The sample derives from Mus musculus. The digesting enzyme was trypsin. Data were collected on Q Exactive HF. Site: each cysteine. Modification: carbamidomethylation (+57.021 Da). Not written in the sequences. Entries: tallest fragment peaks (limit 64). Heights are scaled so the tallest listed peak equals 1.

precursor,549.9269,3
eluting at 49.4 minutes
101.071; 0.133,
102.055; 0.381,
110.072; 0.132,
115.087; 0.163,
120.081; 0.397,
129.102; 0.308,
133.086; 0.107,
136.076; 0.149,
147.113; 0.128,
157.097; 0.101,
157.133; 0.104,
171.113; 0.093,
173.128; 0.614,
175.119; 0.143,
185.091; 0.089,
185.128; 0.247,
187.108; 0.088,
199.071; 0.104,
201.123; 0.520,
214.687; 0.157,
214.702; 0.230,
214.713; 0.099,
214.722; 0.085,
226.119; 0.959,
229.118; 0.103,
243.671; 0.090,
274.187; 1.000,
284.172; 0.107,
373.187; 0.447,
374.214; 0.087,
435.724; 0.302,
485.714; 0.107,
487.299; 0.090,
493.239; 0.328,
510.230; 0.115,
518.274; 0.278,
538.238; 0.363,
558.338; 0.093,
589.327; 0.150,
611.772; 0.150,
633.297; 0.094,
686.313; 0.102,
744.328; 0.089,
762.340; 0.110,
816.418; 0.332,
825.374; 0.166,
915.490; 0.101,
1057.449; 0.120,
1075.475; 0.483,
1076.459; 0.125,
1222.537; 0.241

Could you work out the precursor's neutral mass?
1646.759 Da; that is (m/z − 1.00728) times 3.

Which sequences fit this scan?
1. LSPQFPSEEDSFHK 0.99

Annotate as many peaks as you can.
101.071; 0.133 Q immonium,
102.055; 0.381 E immonium,
110.072; 0.132 H immonium,
115.087; 0.163 unassigned,
120.081; 0.397 F immonium,
129.102; 0.308 y1-H2O+,
133.086; 0.107 unassigned,
136.076; 0.149 unassigned,
147.113; 0.128 y1+,
157.097; 0.101 unassigned,
157.133; 0.104 unassigned,
171.113; 0.093 unassigned,
173.128; 0.614 a2+,
175.119; 0.143 unassigned,
185.091; 0.089 unassigned,
185.128; 0.247 unassigned,
187.108; 0.088 unassigned,
199.071; 0.104 unassigned,
201.123; 0.520 b2+,
214.687; 0.157 unassigned,
214.702; 0.230 unassigned,
214.713; 0.099 unassigned,
214.722; 0.085 unassigned,
226.119; 0.959 unassigned,
229.118; 0.103 unassigned,
243.671; 0.090 unassigned,
274.187; 1.000 unassigned,
284.172; 0.107 y2+,
373.187; 0.447 internal PQF,
374.214; 0.087 unassigned,
435.724; 0.302 unassigned,
485.714; 0.107 unassigned,
487.299; 0.090 unassigned,
493.239; 0.328 unassigned,
510.230; 0.115 unassigned,
518.274; 0.278 y4+,
538.238; 0.363 y9++,
558.338; 0.093 unassigned,
589.327; 0.150 unassigned,
611.772; 0.150 y10++,
633.297; 0.094 y5+,
686.313; 0.102 internal PQFPSE,
744.328; 0.089 y6-H2O+,
762.340; 0.110 y6+,
816.418; 0.332 unassigned,
825.374; 0.166 unassigned,
915.490; 0.101 unassigned,
1057.449; 0.120 y9-H2O+,
1075.475; 0.483 y9+,
1076.459; 0.125 unassigned,
1222.537; 0.241 y10+

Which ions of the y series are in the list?
y1, y2, y4, y5, y6, y9 and y10.